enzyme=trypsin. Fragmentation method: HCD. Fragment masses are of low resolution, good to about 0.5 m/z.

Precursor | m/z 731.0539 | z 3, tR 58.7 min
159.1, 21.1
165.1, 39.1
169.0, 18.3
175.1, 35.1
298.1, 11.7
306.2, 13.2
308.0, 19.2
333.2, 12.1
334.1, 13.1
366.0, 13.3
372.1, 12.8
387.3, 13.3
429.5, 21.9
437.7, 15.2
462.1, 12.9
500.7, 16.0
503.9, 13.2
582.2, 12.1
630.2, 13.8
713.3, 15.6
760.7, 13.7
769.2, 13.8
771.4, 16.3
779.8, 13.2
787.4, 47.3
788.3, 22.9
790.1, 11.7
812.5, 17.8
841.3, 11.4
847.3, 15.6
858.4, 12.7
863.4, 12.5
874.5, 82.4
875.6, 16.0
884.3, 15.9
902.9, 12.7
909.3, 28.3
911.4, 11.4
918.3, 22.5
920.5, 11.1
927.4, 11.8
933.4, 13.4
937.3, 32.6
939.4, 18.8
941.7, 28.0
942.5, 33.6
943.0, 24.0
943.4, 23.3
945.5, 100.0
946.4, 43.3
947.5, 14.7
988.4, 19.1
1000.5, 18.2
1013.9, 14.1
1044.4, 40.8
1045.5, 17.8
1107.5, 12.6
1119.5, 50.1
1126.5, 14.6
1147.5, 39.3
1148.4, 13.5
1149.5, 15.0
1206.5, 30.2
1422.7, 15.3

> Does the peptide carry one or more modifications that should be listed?
Yes, the peptide has carbamidomethylation on C2.

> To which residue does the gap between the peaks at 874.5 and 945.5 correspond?
Observed 71.0, residue mass 71.0, matched to alanine (A).

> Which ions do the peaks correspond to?
- 945.5: y9
- 874.5: y8
- 787.4: y7
- 946.4: y9 isotope
- 1044.4: y10
- 1147.5: b10
- 175.1: y1
- 942.5: y18++
- 937.3: b8
- 909.3: a8
- 308.0: b2
- 1045.5: y10 isotope
- 875.6: y8 isotope
- 713.3: y6-NH3
- 1422.7: y14
- 437.7: y8++
- 769.2: b6
- 1148.4: b10 isotope
- 372.1: y3-NH3
- 863.4: y16++
- 927.4: y9-H2O
- 790.1: y15++

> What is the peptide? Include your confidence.
FC(cam)GTFRPAPLVASGNQVTLR
Probability correct: 99%
Close rivals: none in contention

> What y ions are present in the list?
y1, y7, y8, y9, y10, y14, y15, y16 and y18.

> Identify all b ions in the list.
b2, b6, b8 and b10.